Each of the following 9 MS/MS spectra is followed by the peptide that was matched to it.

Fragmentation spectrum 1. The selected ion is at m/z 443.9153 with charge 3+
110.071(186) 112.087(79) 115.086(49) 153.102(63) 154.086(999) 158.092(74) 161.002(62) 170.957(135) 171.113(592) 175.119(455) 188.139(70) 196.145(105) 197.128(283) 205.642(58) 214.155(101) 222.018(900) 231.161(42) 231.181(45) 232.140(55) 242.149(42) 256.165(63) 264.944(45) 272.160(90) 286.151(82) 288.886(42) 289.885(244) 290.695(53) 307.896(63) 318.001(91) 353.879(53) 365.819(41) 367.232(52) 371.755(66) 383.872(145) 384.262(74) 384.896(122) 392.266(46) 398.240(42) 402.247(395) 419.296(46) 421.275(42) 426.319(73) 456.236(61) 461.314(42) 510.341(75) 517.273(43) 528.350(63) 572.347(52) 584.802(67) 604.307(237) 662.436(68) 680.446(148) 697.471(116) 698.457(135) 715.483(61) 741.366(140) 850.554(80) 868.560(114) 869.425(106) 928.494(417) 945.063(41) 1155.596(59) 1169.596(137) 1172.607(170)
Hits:
- (tmtpro)-RQHSDVQR (confidence 99%)
Order not shown by the fragments: V6-Q7
Assignments: imm. H (110.071), imm. R-NH3 (112.087), y1-NH3 (158.092), y1 (175.119), b1++ (231.161), y2-NH3 (286.151), y3 (402.247), b5-NH3++ (456.236), b1 (461.314), y4 (517.273), b2-NH3 (572.347), y5 (604.307), y6 (741.366), y7 (869.425), b5 (928.494)

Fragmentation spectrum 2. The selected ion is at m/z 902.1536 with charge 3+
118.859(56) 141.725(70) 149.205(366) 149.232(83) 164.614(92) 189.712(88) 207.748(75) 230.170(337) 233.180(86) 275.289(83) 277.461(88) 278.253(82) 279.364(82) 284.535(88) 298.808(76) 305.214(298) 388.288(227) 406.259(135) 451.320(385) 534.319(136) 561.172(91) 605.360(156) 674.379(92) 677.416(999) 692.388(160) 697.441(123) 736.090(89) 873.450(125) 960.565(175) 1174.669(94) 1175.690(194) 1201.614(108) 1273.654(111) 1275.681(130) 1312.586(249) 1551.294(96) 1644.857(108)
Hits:
- [+304.2071]-TQASIQC[+45.9877]DDK[+304.2071]PSVPEK[+304.2071] (confidence 90%)
Assignments: cleaved tag (305.214), b1 (406.259), y1 (451.320), b2 (534.319), b3 (605.360), b4-H2O (674.379), y3 (677.416), b4 (692.388), y6 (960.565), b9 (1312.586)

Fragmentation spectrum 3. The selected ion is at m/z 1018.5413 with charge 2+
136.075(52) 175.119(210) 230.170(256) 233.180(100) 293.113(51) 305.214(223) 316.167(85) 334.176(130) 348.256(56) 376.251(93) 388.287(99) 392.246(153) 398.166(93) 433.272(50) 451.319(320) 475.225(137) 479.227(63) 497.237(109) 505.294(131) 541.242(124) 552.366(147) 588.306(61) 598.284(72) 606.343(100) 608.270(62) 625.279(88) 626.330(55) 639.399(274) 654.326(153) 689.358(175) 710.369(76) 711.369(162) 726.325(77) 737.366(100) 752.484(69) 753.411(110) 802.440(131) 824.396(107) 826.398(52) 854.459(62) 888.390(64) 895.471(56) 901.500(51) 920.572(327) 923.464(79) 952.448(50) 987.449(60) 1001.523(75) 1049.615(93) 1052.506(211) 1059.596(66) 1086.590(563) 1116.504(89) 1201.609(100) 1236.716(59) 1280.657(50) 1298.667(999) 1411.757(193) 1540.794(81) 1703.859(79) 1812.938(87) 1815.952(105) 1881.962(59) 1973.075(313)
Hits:
- [+304.2071]-SC[+45.9877]LM[+15.9949]SVEPAISTK[+304.2071] (confidence 90%)
Assignments: cleaved tag (305.214), b1 (392.246), y1 (451.319), b2 (541.242), y2 (552.366), a3 (626.330), y3 (639.399), b3 (654.326), b4-CH4SO (737.366), y4 (752.484), b5-CH4SO (824.396), b5 (888.390), y6 (920.572), b6-CH4SO (923.464), y7 (1049.615), b7-CH4SO (1052.506), b7 (1116.504)

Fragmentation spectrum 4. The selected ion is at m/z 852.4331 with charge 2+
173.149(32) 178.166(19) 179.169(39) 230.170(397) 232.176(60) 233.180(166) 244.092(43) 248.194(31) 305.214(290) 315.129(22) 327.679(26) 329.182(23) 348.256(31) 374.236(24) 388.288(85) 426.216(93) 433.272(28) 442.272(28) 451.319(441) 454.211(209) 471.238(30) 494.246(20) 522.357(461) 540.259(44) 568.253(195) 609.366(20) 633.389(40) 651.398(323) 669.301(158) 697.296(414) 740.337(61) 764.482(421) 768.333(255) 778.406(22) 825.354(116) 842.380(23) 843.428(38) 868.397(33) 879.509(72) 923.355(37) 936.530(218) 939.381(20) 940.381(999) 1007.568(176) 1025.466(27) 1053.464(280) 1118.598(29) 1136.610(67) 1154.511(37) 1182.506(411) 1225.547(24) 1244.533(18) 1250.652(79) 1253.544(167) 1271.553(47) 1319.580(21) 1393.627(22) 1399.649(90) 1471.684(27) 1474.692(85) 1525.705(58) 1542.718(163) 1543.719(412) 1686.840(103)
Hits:
- [+304.2071]-C[+45.9877]NEAGDIEAK[+304.2071] (confidence 90%)
Assignments: internal NE (244.092), cleaved tag (305.214), internal NEA (315.129), a1 (426.216), y1 (451.319), b1 (454.211), y2 (522.357), a2 (540.259), b2 (568.253), y3-H2O (633.389), y3 (651.398), a3 (669.301), b3 (697.296), a4 (740.337), y4 (764.482), b4 (768.333), b5 (825.354), parent-H2O++ (843.428), y5 (879.509), b6-NH3 (923.355), y6 (936.530), b6 (940.381), y7 (1007.568), a7 (1025.466), b7 (1053.464), y8-H2O (1118.598), y8 (1136.610), a8 (1154.511), b8 (1182.506), a9 (1225.547), y9 (1250.652), b9 (1253.544)

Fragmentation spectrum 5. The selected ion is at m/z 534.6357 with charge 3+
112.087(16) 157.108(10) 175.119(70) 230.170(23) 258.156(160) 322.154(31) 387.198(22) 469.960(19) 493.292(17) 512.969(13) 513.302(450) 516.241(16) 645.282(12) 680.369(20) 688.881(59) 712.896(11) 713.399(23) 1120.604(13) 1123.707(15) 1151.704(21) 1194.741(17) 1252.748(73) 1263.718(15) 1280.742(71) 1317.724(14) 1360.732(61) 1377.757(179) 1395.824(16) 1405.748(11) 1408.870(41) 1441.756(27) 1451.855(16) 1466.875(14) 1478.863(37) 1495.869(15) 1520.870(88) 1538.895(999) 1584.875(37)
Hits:
- (tmtpro)-K(tmtpro)REEEM(ox)R (confidence 90%)
Order not shown by the fragments: K1-E4
Assignments: imm. R-NH3 (112.087), y1-H2O (157.108), y1 (175.119), y2-CH4SO (258.156), y2 (322.154), y3-CH4SO (387.198), parent-CH4SO+++ (513.302), y4-CH4SO (516.241), y5-CH4SO (645.282), a4 (1123.707), b4 (1151.704), a5 (1252.748), b5-NH3 (1263.718), b5 (1280.742)

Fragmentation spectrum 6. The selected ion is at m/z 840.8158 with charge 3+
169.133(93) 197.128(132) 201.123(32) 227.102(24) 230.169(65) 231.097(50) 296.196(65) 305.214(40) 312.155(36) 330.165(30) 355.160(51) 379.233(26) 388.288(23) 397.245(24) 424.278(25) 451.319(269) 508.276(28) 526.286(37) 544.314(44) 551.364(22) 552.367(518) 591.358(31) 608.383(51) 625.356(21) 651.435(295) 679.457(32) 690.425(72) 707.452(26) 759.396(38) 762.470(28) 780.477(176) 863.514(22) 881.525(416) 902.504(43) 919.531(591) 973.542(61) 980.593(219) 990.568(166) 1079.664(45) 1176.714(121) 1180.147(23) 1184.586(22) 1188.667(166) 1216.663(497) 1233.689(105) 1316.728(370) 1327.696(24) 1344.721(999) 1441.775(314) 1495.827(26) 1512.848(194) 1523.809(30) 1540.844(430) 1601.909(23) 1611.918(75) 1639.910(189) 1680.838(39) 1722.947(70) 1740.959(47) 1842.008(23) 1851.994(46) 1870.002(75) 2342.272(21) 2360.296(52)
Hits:
- (tmtpro)-FRVPDAPEQPVVTEVTK(tmtpro) (confidence 99%)
Order not shown by the fragments: F1-R2, P4-D5
Assignments: internal VP-CO (169.133), internal VP (197.128), internal VT (201.123), internal PE (227.102), internal TE (231.097), internal PVV (296.196), cleaved tag (305.214), internal VPD (312.155), internal VTE (330.165), internal PEQ (355.160), internal PVVT (397.245), y1 (451.319), internal PVVTE (526.286), b7++ (544.314), y2 (552.367), b2-NH3 (591.358), b2 (608.383), internal PVVTEV (625.356), y3 (651.435), a3 (679.457), b3-NH3 (690.425), b3 (707.452), y4-H2O (762.470), y4 (780.477), y5-H2O (863.514), y5 (881.525), b5-NH3 (902.504), b5 (919.531), b6-NH3 (973.542), y6 (980.593), b6 (990.568), y7 (1079.664), y8 (1176.714), a8 (1188.667), b8 (1216.663), a9 (1316.728), b9-NH3 (1327.696), b9 (1344.721), b10 (1441.775), y11-H2O (1512.848), b11-NH3 (1523.809), b11 (1540.844), y12 (1601.909), a12 (1611.918), b12 (1639.910), b13-H2O (1722.947), b13 (1740.959), a14 (1842.008), b14-H2O (1851.994), b14 (1870.002)

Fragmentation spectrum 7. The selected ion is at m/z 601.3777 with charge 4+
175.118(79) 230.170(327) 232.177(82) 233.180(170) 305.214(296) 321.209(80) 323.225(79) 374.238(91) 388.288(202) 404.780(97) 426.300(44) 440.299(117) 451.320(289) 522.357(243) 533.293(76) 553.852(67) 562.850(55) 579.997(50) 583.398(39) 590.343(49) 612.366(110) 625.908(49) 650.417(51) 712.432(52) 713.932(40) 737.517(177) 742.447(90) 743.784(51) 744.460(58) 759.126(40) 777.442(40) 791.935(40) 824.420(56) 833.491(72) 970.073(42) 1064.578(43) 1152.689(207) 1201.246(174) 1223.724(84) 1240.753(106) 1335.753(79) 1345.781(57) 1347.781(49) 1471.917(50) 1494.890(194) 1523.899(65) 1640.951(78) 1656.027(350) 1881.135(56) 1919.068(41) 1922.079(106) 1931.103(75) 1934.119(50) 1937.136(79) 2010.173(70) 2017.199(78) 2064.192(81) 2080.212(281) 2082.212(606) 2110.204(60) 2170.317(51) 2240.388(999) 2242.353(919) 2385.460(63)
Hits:
- (tmtpro)-K(tmtpro)AASGEAK(tmtpro)PQAK(tmtpro) (confidence 99%)
Order not shown by the fragments: S4-E6
Assignments: cleaved tag (305.214), y4++ (374.238), b2++ (404.780), b3++ (440.299), y1 (451.320), y2 (522.357), b7++ (612.366), y6++ (625.908), y3 (650.417), b1 (737.517), y11++ (833.491), b6 (1152.689), b7 (1223.724), y9 (1523.899), b8 (1656.027), b10 (1881.135)

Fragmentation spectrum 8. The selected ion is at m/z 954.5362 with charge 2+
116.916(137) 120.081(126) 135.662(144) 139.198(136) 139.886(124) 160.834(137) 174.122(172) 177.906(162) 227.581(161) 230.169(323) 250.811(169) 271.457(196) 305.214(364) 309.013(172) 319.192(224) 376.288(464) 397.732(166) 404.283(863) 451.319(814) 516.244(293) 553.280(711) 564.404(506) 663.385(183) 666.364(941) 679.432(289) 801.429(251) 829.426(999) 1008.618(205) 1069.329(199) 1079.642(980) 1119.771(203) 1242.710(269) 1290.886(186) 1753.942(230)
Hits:
- [+304.2071]-VC[+45.9877]LYPGFVDLK[+304.2071] (confidence 90%)
Assignments: imm. F (120.081), cleaved tag (305.214), a1 (376.288), b1 (404.283), y1 (451.319), internal PGFVD (516.244), b2 (553.280), y2 (564.404), b3 (666.364), y3 (679.432), a4 (801.429), b4 (829.426), y7 (1079.642), y8 (1242.710)

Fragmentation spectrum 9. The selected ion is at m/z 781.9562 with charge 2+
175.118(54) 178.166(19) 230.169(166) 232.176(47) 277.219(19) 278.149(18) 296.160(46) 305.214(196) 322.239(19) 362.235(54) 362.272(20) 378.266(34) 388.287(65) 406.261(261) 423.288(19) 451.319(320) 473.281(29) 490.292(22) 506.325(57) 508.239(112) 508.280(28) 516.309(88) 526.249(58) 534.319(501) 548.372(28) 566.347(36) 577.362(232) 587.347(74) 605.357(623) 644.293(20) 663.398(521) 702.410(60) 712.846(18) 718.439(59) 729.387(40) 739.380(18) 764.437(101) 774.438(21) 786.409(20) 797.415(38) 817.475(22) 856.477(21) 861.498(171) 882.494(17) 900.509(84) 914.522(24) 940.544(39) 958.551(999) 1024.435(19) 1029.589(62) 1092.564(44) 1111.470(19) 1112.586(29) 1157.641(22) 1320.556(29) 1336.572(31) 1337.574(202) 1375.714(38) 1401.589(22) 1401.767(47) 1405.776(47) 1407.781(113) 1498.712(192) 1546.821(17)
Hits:
- (tmtpro)-TQAPPTPDK(tmtpro) (confidence 99%)
Order not shown by the fragments: P5-T6
Assignments: internal PPT-H2O (278.149), internal PPT (296.160), cleaved tag (305.214), a1 (378.266), b1 (406.261), y1 (451.319), a2 (506.325), internal PPTPD (508.239), b2-H2O (516.309), b2 (534.319), y2 (566.347), a3 (577.362), b3-H2O (587.347), b3 (605.357), y3 (663.398), b4 (702.410), y5 (861.498), b6-H2O (882.494), b6 (900.509), y6-H2O (940.544), y6 (958.551), y7 (1029.589), b8 (1112.586), y8 (1157.641)

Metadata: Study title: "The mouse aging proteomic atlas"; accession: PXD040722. The sample derives from Mus musculus. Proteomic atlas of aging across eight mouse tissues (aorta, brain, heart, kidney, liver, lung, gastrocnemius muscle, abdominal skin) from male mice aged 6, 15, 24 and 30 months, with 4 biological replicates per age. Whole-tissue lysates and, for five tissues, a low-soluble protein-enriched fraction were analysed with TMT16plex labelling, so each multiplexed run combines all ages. The digestion used trypsin. Instrument: Orbitrap Fusion Lumos.